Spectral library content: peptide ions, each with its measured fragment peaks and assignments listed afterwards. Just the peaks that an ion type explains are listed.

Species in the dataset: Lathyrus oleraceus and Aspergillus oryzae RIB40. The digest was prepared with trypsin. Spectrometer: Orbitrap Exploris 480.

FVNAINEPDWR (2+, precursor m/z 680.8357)
120.081 999 imm. F
158.092 256 y1-NH3
175.120 63 y1
219.149 674 a2
247.144 250 b2
285.154 48 internal-VNA
299.174 81 internal-NAI
361.196 715 y2
404.229 40 a4
432.225 115 b4
573.286 182 y4
816.364 239 y6
929.455 81 y7
1114.511 42 y9
Confidence: 0.99

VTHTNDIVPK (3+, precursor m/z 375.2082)
129.102 142 y1-H2O
130.086 63 y1-NH3
147.113 223 y1
169.134 34 internal-VP-CO
172.120 15 y3^2+
173.129 17 a2
197.129 37 internal-VP
201.123 41 b2
211.118 30 internal-TH-CO
221.103 17 internal-TH-H2O
226.155 143 y2-H2O
227.138 22 y2-NH3
229.119 11 internal-DI
239.114 198 internal-TH
244.165 999 y2
277.139 14 b5^2+
320.172 20 b3-H2O
322.152 11 internal-THT-H2O
325.223 18 y3-H2O
331.124 21 internal-TND
334.653 73 b6^2+
338.181 49 b3
340.162 23 internal-THT
343.235 217 y3
353.156 11 internal-HTN
439.228 26 b4
444.211 25 internal-TNDI
453.244 23 y8-H2O^2+
456.315 23 y4
462.254 34 y8^2+
468.183 82 internal-HTND
503.766 59 y9-H2O^2+
512.775 85 y9^2+
535.266 13 b5-H2O
536.248 26 b5-NH3
553.277 35 b5
571.346 21 y5
650.294 48 b6-H2O
651.276 59 b6-NH3
668.301 311 b6
753.389 27 a7
763.377 69 b7-H2O
764.364 70 b7-NH3
769.419 16 y7-NH3
781.384 118 b7
786.436 66 y7
Confidence: 0.99

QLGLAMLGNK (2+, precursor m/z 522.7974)
129.103 641 y1-H2O
147.114 259 y1
214.156 539 a2
261.156 217 y2
318.178 469 y3
395.229 238 b4-NH3
431.265 403 y4
466.271 164 b5-NH3
513.791 649 prec-H2O^2+
562.307 361 y5
596.329 169 b6-H2O
633.339 999 y6
803.450 859 y8
Confidence: 0.99